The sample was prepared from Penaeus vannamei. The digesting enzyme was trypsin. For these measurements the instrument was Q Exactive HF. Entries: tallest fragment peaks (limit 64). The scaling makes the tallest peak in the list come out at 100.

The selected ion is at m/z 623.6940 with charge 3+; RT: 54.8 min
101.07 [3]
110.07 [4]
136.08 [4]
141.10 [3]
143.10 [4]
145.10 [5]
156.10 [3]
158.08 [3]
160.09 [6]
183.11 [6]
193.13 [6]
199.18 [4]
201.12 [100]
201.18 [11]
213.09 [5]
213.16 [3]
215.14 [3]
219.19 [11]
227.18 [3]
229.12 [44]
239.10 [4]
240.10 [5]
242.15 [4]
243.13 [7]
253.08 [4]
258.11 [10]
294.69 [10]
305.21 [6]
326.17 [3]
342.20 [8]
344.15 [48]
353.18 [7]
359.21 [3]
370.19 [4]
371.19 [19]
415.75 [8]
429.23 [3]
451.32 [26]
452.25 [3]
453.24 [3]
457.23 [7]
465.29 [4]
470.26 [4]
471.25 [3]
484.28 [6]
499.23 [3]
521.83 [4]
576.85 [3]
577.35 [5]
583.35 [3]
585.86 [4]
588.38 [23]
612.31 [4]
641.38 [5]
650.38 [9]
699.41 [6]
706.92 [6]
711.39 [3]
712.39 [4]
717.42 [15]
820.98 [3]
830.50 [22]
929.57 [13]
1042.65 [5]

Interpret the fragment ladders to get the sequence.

Precursor: m/z 623.6940; charge: 3+; neutral mass: 1868.060 Da.

Stepping through the y ions from the C-terminus, beginning from water plus a proton (19.018):
y1 451.32: +432.30 = K(+304.21)
y2 588.38: +137.06 = H
y3 717.42: +129.04 = E
y4 830.50: +113.08 = L/I
y5 929.57: +99.07 = V
y6 1042.65: +113.08 = L/I
MH+ exceeds the last y ion by 826.42, corresponding to a gap, left open

b series, read from the N-terminus, starting from a proton (1.007):
b2 229.12: +228.11 = a gap, perhaps D + L/I, or E + V, or M + P
b3 344.15: +115.03 = D
b4 457.23: +113.08 = L/I

The complement of y 1042.65 lies 370.19 from b 457.23: a gap, left open

Reading, N- to C-terminus: [228.11]DL[370.19]LVLEHK[iTRAQ8plex] (unresolved stretches are given as masses). Read L as L or I.

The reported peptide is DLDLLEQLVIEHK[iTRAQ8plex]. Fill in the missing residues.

DL accounts for the 228.11 gap (calc. 228.111).
LEQ accounts for the 370.19 gap (calc. 370.185).
The whole peptide comes to 1868.056 Da, against 1868.060 measured.

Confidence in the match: 0.99
Interpreted peaks: 451.32 -> y1 | 588.38 -> y2 | 294.69 -> y2++ | 717.42 -> y3 | 359.21 -> y3++ | 830.50 -> y4 | 415.75 -> y4++ | 929.57 -> y5 | 465.29 -> y5++ | 1042.65 -> y6 | 521.83 -> y6++ | 585.86 -> y7++ | 650.38 -> y8++ | 706.92 -> y9++ | 820.98 -> y11++ | 229.12 -> b2 | 344.15 -> b3 | 457.23 -> b4 | 699.41 -> y3-H2O | 576.85 -> y7-H2O++ | 577.35 -> y7-NH3++ | 641.38 -> y8-H2O++ | 201.12 -> a2 | 429.23 -> a4 | 199.18 -> internal LL-CO | 213.16 -> internal LV | 215.14 -> internal LE-CO | 227.18 -> internal LL | 240.10 -> internal EQ-H2O | 242.15 -> internal QL | 243.13 -> internal LE | 258.11 -> internal EQ | 342.20 -> internal LDL | 353.18 -> internal LEQ-H2O | 371.19 -> internal LEQ | 470.26 -> internal EQLV | 484.28 -> internal LLEQ | 101.07 -> Q immonium | 110.07 -> H immonium